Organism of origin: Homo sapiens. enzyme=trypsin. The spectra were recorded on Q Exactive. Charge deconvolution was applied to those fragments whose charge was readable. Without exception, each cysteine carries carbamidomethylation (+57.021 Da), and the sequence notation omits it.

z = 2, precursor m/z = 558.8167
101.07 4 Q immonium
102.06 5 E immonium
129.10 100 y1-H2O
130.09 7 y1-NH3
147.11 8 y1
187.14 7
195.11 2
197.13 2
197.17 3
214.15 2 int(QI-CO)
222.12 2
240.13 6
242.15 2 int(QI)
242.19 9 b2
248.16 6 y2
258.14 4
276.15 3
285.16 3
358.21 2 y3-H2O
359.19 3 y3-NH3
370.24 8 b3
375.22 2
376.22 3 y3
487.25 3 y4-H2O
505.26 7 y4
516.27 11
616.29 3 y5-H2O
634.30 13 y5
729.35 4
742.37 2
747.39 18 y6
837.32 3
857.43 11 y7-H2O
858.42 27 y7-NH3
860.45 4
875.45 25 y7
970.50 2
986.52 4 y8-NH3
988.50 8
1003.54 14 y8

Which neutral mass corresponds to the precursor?
1115.619 Da, the result of (m/z minus 1.00728) times 2.

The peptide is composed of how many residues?
It has 9 residues.

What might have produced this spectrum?
#1 LKQIEEQTK (confidence 0.99)

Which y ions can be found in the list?
y1, y2, y3, y4, y5, y6, y7 and y8.

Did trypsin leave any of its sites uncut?
Missed after K2; count 1.

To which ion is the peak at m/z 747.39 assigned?
That's y6 at m/z 747.39, in other words the last 6 residues (IEEQTK), charge 1+.